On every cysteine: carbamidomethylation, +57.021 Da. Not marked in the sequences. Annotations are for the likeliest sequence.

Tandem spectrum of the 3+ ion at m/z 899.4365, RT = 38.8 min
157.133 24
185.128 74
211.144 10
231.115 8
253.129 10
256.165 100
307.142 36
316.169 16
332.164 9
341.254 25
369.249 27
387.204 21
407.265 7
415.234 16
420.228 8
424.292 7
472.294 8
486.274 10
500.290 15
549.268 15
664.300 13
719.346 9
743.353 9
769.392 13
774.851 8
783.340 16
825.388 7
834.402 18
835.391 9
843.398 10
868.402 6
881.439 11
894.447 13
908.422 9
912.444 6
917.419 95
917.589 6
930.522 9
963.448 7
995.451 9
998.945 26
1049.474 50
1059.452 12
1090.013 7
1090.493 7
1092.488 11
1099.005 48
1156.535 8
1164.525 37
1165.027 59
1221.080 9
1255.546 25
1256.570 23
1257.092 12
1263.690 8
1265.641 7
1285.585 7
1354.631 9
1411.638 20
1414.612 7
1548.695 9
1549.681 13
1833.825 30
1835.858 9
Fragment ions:
307.142,y2 +CK
420.228,y3 +I
549.268,y4 +E
664.300,y5 +D
834.402,y7 +GI
963.448,y8 +E
1092.488,y9 +E
1255.546,y10 +Y
1354.631,y11 +V
1411.638,y12 +G
1548.695,y13 +H
774.851,y13^2
1833.825,y16 +PST
917.419,y16^2
998.945,y17^2 +Y
1049.474,y18^2 +T
1099.005,y19^2 +V
1164.525,y20^2 +M
1221.080,y21^2 +L
185.128,b2 +LA
256.165,b3 +A
369.249,b4 +L
500.290,b5 +M
908.422,y16-H2O^2
1090.013,y19-H2O^2
1090.493,y19-NH3^2
157.133,a2
341.254,a4
472.294,a5
231.115,int MV
316.169,int ALM
332.164,int MVT
387.204,int AALM
415.234,int ALMV
1165.027,y20^2 isotope
Call: LAALMVTYPSTHGVYEEGIDEICK (99%)
Elemental formula: C119H186N28O39S2
Precursor error: +0.1 ppm
Intensity explained: 76%
Backbone bonds with an ion: 18 of 23
Residues the ladder does not order: L1-A2, P9-T11, G18-I19, C23-K24

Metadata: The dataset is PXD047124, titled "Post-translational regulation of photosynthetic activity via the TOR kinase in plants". The sample was prepared from Nicotiana benthamiana. Experimental condition: material: leaf; treatment: biotin labelling; time: 2 h; extract: streptavidin enrichment of biotinylated proteins. The digest was prepared with trypsin. Recorded with HCD fragmentation (instrument: Q Exactive).